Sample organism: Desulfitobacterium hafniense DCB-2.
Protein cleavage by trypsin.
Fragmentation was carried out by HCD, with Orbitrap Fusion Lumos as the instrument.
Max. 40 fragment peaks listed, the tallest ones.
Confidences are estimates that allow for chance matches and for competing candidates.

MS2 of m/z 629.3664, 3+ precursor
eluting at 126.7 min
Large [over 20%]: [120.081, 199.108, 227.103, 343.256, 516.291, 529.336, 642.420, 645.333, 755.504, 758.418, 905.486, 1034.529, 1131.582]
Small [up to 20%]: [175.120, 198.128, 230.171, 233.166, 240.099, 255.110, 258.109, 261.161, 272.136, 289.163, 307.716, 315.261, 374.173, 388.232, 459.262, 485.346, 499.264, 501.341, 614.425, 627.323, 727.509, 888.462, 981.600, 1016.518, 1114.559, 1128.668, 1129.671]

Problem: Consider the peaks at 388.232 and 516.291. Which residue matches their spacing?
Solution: For a gap of 128.059, the match is glutamine (Q), with residue mass 128.059.

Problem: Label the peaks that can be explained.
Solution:
imm(F): 120.081
y1: 175.120
int. PE-CO: 199.108
int. PE: 227.103
tag ion: 230.171
int. FI-CO: 233.166
int. EQ-H2O: 240.099
int. EQ: 258.109
int. FI: 261.161
y2-NH3: 272.136
y2: 289.163
a1: 315.261
b1: 343.256
int. PEF: 374.173
y3: 388.232
y4-NH3: 499.264
a2: 501.341
y4: 516.291
b2: 529.336
a3: 614.425
y5-H2O: 627.323
b3: 642.420
y5: 645.333
a4: 727.509
b4: 755.504
y6: 758.418
y7-NH3: 888.462
y7: 905.486
b6: 981.600
y8-H2O: 1016.518
y8: 1034.529
y9-NH3: 1114.559
b7: 1128.668
b7 isotope: 1129.671
y9: 1131.582

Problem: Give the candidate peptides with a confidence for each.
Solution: {"(+229.16)-IWILPEFIEQVNR": "99%"}

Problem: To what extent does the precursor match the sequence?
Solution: The mass error is +5.8 ppm, as the calculated m/z is 629.3628.